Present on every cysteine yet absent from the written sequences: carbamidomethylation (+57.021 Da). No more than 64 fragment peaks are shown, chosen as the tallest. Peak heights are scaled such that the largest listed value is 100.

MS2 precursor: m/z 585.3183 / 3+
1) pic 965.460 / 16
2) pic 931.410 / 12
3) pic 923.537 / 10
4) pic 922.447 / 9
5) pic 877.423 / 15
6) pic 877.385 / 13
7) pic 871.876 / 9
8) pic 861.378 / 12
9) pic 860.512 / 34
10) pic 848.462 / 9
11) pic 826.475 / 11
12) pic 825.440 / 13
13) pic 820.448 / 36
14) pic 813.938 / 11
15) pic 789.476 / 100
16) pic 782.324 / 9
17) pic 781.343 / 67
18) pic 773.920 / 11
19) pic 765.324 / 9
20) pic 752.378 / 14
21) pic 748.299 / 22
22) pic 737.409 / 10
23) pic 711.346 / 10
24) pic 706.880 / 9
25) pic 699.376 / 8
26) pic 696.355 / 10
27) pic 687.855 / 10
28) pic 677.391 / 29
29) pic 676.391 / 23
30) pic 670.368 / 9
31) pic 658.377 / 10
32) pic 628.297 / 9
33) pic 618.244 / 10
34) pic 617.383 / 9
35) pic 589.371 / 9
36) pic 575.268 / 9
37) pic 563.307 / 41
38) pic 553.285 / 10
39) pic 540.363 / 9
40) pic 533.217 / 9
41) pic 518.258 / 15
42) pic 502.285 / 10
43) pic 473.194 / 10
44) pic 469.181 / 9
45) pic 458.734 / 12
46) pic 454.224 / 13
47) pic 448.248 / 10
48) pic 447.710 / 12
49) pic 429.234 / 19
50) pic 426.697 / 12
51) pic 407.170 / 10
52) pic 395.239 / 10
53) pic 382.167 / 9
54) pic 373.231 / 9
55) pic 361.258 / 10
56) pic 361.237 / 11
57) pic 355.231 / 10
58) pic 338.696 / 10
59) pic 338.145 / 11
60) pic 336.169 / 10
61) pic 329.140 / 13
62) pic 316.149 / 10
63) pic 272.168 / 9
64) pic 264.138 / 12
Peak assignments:
y5 563.307
y6 +L 676.391
y6²⁺ 338.696
y7 +L 789.476
y7²⁺ 395.239
y8 +A 860.512
y13²⁺ 706.880
y16²⁺ +GGL 820.448
b8 781.343
b9²⁺ +I 447.710
b10 +A 965.460
y6-H2O 658.377
b5-NH3 382.167
b9-NH3 877.385
internal LSD 316.149
internal LLSD 429.234
Peptide matches:
* NGGLGHMNIALLSDLTK 0.90
Modifications: none; Error: +7.9 ppm; Matched intensity: 44%; Bond coverage: 7 of 16; Order not shown by the fragments: G2-L4, G5-N8, S13-K17

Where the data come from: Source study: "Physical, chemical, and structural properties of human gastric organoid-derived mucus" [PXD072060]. Species listed for the study: Homo sapiens and Sus scrofa domesticus. The proteins underwent trypsin digestion. The instrument in this experiment was Bruker Daltonics timsTOF series.